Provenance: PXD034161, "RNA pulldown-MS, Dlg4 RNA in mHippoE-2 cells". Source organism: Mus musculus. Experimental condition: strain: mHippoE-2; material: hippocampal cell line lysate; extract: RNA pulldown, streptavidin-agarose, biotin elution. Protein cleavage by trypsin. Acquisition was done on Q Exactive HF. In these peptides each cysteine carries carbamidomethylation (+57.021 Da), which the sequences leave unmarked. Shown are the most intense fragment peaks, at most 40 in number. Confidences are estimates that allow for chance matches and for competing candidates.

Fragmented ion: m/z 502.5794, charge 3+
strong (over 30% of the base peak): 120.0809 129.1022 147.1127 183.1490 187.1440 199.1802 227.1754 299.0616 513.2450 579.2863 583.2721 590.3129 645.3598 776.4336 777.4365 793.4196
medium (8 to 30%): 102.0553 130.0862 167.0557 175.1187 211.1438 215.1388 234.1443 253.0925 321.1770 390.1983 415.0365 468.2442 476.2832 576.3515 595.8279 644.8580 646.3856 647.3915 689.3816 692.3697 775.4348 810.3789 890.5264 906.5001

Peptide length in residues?
13 residues long.

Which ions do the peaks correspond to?
ion	m/z
imm. E	102.0553
imm. F	120.0809
y1-H2O	129.1022
y1-NH3	130.0862
y1	147.1127
y2	234.1443
y3	321.1770
y4	468.2442
b4	513.2450
y5	583.2721
b7	810.3789

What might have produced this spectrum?
FLHDPEALDFSSK
Confidence: almost certain